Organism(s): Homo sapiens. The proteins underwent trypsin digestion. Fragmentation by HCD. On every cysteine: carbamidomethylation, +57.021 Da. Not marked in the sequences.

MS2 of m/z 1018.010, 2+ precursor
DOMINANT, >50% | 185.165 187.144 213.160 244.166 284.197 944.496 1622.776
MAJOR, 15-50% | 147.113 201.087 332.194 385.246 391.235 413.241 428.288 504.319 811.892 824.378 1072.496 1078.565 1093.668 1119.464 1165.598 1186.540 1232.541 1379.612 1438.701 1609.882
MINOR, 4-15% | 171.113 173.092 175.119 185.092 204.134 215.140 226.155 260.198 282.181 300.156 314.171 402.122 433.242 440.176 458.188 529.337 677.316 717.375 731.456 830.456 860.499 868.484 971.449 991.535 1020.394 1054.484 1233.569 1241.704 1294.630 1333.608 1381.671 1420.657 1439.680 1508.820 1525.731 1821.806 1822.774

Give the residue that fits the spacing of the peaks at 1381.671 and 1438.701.
Measured gap 57.030 versus residue mass 57.021: a match to glycine (G).

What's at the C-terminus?
Lysine [K].

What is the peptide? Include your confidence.
LVAEPSGSESSMEQVLFPK
How sure: 0.99
Alternatives: nothing close

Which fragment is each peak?
m/z 147.113: y1
m/z 171.113: internal VA
m/z 173.092: internal AE-CO
m/z 185.092: internal PS
m/z 185.165: a2
m/z 201.087: internal AE
m/z 213.160: b2
m/z 226.155: y2-H2O
m/z 244.166: y2
m/z 284.197: b3
m/z 300.156: internal VAE
m/z 385.246: a4
m/z 391.235: y3
m/z 413.241: b4
m/z 458.188: internal PSGSE
m/z 504.319: y4
m/z 811.892: y15 2+
m/z 860.499: y7
m/z 991.535: y8
m/z 1078.565: y9
m/z 1165.598: y10
m/z 1294.630: y11
m/z 1381.671: y12
m/z 1438.701: y13
m/z 1525.731: y14
m/z 1622.776: y15

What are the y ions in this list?
y1, y2, y3, y4, y7, y8, y9, y10, y11, y12, y13, y14 and y15.

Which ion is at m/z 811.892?
At m/z 811.892: y15 2+, corresponding to the last 15 residues (PSGSESSMEQVLFPK), charge 2+.

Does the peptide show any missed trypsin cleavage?
Count: 0.

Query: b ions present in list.
b2, b3 and b4.